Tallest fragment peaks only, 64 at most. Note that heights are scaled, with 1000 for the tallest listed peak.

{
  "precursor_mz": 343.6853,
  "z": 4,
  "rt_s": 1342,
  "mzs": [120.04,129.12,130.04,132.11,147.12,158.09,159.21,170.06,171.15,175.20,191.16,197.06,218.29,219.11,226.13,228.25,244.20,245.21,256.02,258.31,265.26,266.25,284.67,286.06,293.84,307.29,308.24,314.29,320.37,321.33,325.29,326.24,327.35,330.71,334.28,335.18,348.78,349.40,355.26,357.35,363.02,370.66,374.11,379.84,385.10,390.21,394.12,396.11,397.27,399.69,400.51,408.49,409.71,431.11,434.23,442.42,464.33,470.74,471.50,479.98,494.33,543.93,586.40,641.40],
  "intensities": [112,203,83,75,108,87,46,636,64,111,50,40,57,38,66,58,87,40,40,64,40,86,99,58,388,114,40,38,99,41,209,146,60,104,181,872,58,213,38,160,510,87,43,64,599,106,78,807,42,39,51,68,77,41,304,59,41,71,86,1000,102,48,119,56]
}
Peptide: WVKPFQGSSHAK, probability 0.99
Mods: none
Theoretical neutral mass: 1370.7095 Da
Precursor error: +1.9 ppm
Matched intensity: 38%
Cleavages seen: 7 of 11
Peak labels: {"120.04": "F immonium", "129.12": "y(1)-H2O", "147.12": "y(1)", "218.29": "y(2)", "286.06": "b(2)", "293.84": "y(6)++", "320.37": "y(9)+++", "355.26": "y(3)", "363.02": "y(10)+++", "396.11": "y(11)+++", "479.98": "y(9)++", "494.33": "b(4)-NH3", "543.93": "y(10)++", "586.40": "y(6)"}

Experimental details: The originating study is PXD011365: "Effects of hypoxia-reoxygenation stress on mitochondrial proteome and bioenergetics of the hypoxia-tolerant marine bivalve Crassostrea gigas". This sample is of Magallana gigas origin. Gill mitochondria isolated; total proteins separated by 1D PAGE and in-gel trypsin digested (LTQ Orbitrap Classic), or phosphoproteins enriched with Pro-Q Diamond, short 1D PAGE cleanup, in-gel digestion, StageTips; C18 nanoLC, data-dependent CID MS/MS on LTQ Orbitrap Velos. The sample: material: gill mitochondria. Peptides were generated by digestion with trypsin. Fragmentation mode: CID. Fragments were measured at unit resolution, so match them within 0.5 m/z.